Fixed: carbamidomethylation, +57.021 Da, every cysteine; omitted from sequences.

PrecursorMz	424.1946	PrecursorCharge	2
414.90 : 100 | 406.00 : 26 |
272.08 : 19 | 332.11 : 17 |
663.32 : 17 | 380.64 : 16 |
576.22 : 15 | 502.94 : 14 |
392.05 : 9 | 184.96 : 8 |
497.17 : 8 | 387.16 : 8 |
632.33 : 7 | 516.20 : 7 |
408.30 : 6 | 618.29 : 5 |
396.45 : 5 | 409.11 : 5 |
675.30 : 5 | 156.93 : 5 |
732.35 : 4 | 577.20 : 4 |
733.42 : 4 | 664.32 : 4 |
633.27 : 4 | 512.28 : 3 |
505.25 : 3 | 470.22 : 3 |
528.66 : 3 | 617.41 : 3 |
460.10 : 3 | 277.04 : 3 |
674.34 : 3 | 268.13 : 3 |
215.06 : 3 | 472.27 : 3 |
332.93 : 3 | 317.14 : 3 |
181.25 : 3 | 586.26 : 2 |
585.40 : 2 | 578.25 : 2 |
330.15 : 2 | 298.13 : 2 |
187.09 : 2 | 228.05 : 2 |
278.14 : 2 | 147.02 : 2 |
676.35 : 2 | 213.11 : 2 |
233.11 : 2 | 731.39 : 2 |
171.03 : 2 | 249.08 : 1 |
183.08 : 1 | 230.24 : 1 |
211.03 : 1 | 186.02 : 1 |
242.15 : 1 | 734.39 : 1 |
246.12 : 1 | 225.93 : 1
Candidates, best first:
* SPFEDSR[+10.0083] (99%)
PTMs: a heavy SILAC label on R7
Calculated mass: 846.3747 Da
Precursor mass error: -0.1 ppm
Explained intensity: 50%
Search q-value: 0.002
Ion assignments: y(2) +SR[+10.0083] = 272.08 | y(3) +D = 387.16 | y(4) +E = 516.20 | y(6)++ +PF = 380.64 | b(3) +SPF = 332.11 | b(5) +ED = 576.22 | y(5) or b(6) = 663.32 | parent-H2O++ = 414.90 | b(5) 13C = 577.20

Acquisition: The biological material was derived from Homo sapiens. Conditions of this sample: strain: HEK293 Flp-In T-REx; material: GFP-Trap immunoprecipitate from whole-cell extract; treatment: doxycycline induction of GFP-tagged bait; time: 3 h induction; extract: SDS-PAGE gel slices, in-gel trypsin digest; mixed silac conditions: parental control cells (light), GFP-NHP2 (medium), GFP-GAR1 (heavy). Protease for the digest: trypsin. Run on LTQ Orbitrap Elite. Expect fragment mass errors of up to 0.5 m/z.